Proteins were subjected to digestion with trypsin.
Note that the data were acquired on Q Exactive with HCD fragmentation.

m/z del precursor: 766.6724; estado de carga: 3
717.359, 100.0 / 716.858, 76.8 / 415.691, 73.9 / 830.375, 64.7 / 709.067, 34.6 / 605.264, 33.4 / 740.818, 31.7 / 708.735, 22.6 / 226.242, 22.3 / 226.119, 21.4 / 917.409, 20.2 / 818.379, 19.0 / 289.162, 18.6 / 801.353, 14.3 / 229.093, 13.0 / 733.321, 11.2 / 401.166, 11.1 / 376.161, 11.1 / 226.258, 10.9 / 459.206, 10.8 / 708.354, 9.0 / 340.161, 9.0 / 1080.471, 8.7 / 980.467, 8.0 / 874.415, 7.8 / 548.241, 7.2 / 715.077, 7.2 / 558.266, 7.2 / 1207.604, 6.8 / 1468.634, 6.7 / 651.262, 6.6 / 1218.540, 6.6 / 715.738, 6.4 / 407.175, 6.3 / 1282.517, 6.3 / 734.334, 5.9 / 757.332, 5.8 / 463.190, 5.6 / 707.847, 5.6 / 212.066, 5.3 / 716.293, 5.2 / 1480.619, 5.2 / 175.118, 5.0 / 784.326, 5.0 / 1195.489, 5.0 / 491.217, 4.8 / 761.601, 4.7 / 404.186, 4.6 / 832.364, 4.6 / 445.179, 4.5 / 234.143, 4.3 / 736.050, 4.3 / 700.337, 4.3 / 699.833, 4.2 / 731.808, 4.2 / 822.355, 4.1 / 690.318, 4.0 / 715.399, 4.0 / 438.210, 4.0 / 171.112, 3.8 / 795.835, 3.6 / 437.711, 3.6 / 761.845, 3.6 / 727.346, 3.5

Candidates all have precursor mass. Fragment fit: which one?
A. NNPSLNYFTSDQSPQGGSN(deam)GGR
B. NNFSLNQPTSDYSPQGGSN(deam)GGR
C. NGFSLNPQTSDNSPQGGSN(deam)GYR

Option B.

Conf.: very high
Fragment assignments:
415.691: y9(2+)
830.375: y9
605.264: y7
740.818: y15(2+)
226.119: internal QP
917.409: y10
818.379: b7
289.162: y3
801.353: b7-17
229.093: b2
733.321: y8
401.166: internal PTSD
376.161: b3
459.206: y10(2+)
340.161: internal NQP
1080.471: y11
548.241: y6
558.266: b5-18
1468.634: b13
651.262: internal PTSDYS
1218.540: b11
407.175: y9-17(2+)
1282.517: y13
463.190: b4
212.066: b2-17
716.293: y8-17
1480.619: y15
175.118: y1
1195.489: y12
491.217: y5
404.186: y4
445.179: b4-18
731.808: y15-18(2+)
690.318: b6
795.835: y16-18(2+)